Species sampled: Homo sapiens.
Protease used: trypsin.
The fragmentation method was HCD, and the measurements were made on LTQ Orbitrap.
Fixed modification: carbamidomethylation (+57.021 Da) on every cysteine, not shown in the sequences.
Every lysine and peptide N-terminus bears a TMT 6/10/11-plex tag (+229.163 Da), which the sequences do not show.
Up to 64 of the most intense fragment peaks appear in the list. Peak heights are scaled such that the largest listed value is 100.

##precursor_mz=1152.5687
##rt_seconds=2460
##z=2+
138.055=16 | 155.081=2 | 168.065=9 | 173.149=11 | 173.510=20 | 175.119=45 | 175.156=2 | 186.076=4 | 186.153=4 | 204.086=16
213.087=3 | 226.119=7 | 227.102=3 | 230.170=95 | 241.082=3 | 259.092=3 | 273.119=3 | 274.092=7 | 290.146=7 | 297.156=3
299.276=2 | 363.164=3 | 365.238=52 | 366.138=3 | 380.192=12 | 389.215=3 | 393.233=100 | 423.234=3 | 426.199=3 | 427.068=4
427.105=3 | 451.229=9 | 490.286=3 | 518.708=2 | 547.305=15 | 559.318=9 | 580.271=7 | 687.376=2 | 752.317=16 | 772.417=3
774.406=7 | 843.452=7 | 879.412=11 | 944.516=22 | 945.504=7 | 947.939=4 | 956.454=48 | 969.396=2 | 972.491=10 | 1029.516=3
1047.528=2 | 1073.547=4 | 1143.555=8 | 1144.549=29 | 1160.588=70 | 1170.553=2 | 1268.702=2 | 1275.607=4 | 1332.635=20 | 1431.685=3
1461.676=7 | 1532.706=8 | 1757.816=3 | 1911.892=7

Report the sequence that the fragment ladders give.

Neutral mass 2303.123 Da (precursor m/z 1152.5687, 2+).

y ladder from the C-terminus, baseline water + proton = 19.018:
y1 175.119: +156.101 = R
y2 290.146: +115.027 = D
y3 389.215: +99.069 = V
y5 559.318: +170.103 = a gap, perhaps A + V, or G + L/I
y6 687.376: +128.058 = Q
y7 774.406: +87.030 = S
y9 944.516: +170.110 = a gap, perhaps A + V, or G + L/I
y10 1073.547: +129.031 = E
y11 1160.588: +87.041 = S
y12 1275.607: +115.019 = D
y13 1332.635: +57.028 = G
y14 1461.676: +129.041 = E
y15 1532.706: +71.030 = A
y17 1757.816: +225.110 = a gap, perhaps P + Q
y19 1911.892: +154.076 = a gap, perhaps G + P
Gap between the last y ion and the whole peptide (MH+): 392.24 = Y with the terminal +229.16

b ladder (N-terminus first), start = proton (1.007):
b1 393.233: +392.226 = Y with the terminal +229.16
b2 490.286: +97.053 = P
b3 547.305: +57.019 = G
b5 772.417: +225.112 = a gap, perhaps P + Q
b6 843.452: +71.035 = A
b7 972.491: +129.039 = E
b8 1029.516: +57.025 = G
b9 1144.549: +115.033 = D

So far the sequence reads YPG{225.112}AEGDSE{170.110}SQ{170.103}VDR, with masses in place of the unread parts.

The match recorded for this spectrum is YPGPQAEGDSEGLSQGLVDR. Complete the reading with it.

225.112: PQ, 225.111 by calculation
170.110: GL, 170.106 by calculation
170.103: GL, 170.106 by calculation
Total: 2303.123 Da calculated, 2303.123 Da from the precursor.

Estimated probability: 99%
Fragment matches:
| m/z | ion |
|---|---|
| 175.119 | y1 |
| 290.146 | y2 |
| 389.215 | y3 |
| 559.318 | y5 |
| 687.376 | y6 |
| 774.406 | y7 |
| 944.516 | y9 |
| 1073.547 | y10 |
| 1160.588 | y11 |
| 1275.607 | y12 |
| 1332.635 | y13 |
| 1461.676 | y14 |
| 1532.706 | y15 |
| 1757.816 | y17 |
| 879.412 | y17^2 |
| 1911.892 | y19 |
| 956.454 | y19^2 |
| 393.233 | b1 |
| 490.286 | b2 |
| 547.305 | b3 |
| 772.417 | b5 |
| 843.452 | b6 |
| 972.491 | b7 |
| 1029.516 | b8 |
| 1144.549 | b9 |
| 273.119 | y2-NH3 |
| 947.939 | y19-NH3^2 |
| 365.238 | a1 |
| 1143.555 | p-H2O^2 |
| 155.081 | internal PG |
| 226.119 | internal PQ |
| 297.156 | internal PQA |
| 380.192 | internal PGPQ |
| 426.199 | internal PQAE |
| 451.229 | internal PGPQA |
| 580.271 | internal PGPQAE |
| 230.170 | intact tag |